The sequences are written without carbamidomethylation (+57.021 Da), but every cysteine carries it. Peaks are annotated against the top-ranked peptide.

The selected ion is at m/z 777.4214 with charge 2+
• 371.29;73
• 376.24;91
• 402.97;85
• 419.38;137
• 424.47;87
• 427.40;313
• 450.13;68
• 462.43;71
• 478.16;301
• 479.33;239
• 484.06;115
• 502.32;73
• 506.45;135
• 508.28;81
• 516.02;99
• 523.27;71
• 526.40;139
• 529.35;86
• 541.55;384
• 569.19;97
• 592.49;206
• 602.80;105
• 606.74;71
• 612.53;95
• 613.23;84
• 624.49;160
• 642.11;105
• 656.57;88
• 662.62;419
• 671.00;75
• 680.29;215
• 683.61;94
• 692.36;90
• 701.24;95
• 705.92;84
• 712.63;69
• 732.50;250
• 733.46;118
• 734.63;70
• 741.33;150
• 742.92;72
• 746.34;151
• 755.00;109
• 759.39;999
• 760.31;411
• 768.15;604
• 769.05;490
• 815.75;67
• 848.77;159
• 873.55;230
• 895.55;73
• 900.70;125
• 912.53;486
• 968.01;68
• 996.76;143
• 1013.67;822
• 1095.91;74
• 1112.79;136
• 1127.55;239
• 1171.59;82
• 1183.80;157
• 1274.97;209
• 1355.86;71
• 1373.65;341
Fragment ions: y3+ +FVR[Label:13C(6)] = 427.40 | y4+ +V = 526.40 | y6+ +SQ = 741.33 | y8+ +GN = 912.53 | y9+ +T = 1013.67 | y10+ +V = 1112.79 | y11+ +A = 1183.80 | y11++ = 592.49 | y12++ +Q = 656.57 | b3+ +EIQ = 371.29 | b5+ +AV = 541.55 | b9+ = 900.70 | b11+ +QV = 1127.55 | b13+ +FV = 1373.65 | y4-H2O+ = 508.28 | y8-NH3+ = 895.55 | b4-H2O+ = 424.47 | b5-H2O+ = 523.27 | b6-H2O+ = 624.49 | b13-H2O+ = 1355.86 | p-H2O++ = 768.15
Call: EIQAVTGNSQVFVR[Label:13C(6)] (0.99)
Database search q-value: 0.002 | Order taken from the database: E1-I2, G7-N8, F12-V13

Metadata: The analysed material came from Mus musculus. The sample: strain: TtT/GF; material: cultured cells; silac mix: vehicle (light) and SB431542 TGFβ receptor I inhibitor (heavy); fraction: fraction 22. The digestion used trypsin. MS instrument: LTQ Orbitrap. MS2 resolution: low (0.5 m/z tolerance).